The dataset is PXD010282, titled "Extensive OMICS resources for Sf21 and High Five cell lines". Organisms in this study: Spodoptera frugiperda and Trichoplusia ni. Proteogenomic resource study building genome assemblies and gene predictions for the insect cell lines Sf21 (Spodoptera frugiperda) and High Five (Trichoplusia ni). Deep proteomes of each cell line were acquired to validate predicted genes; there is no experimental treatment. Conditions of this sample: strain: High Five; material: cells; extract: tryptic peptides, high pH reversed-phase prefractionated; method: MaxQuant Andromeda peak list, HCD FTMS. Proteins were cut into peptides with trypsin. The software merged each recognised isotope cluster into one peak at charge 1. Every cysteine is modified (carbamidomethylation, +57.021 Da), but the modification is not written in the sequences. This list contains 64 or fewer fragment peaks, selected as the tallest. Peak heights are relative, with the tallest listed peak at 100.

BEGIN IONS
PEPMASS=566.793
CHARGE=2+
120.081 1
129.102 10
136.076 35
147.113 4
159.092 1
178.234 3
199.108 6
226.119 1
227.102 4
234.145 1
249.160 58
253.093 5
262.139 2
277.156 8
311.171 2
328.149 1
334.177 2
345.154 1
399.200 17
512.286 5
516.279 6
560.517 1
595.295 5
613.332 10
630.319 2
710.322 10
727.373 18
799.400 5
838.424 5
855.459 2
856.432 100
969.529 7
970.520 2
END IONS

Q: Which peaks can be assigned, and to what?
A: [(147.113, "y1 +K"), (262.139, "y2 +D"), (399.200, "y3 +H"), (512.286, "y4 +L"), (613.332, "y5 +T"), (799.400, "y6 +W"), (856.432, "y7 +G"), (969.529, "y8 +I"), (277.156, "b2 +YI"), (334.177, "b3 +G"), (129.102, "y1-H2O"), (838.424, "y7-H2O"), (249.160, "a2"), (253.093, "int HD"), (345.154, "int GWT"), (136.076, "Imm-Y"), (159.092, "Imm-W")]

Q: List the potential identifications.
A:
- YIGWTLHDK: very strong, 99%

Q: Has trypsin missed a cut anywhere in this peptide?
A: Missed sites: 0.

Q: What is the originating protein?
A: Cohesin subunit SA-1 isoform X1 (LOC118272434, A0A2H1W7V1, Spodoptera frugiperda), residues 396 to 404 (shared; other genes: 1).

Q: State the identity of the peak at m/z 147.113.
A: That peak, m/z 147.113, is y1: the last residue (K), charge 1+.